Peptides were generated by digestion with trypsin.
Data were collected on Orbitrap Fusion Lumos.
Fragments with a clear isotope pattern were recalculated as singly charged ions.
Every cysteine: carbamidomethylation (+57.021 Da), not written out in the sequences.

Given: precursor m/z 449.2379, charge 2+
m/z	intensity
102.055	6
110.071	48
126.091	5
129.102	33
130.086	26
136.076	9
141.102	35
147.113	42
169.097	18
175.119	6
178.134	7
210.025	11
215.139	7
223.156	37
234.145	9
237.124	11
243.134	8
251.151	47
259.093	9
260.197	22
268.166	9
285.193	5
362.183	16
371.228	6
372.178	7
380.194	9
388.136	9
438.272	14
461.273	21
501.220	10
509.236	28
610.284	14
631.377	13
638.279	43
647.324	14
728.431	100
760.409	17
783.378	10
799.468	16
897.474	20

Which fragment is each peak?
immonium H 110.071, b2 251.151, b5 638.279, y1 147.113, a2 223.156, y1-H2O 129.102, b4 509.236, y1-NH3 130.086, y2 260.197, precursor 897.474, y6 760.409, b3-H2O 362.183, y5 647.324, a5 610.284, int LEEQ(+0.98) 501.220, int EEQ(+0.98) 388.136, b3 380.194, int EE 259.093, int LE 243.134, int LEE 372.178, int LE-CO 215.139, immonium E 102.055, y3-H2O 371.228

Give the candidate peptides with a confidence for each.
{"HLEEQ(+0.98)LK": 0.99}

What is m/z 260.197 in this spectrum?
m/z 260.197 corresponds to y2, i.e. the last 2 residues (LK), charge 1+.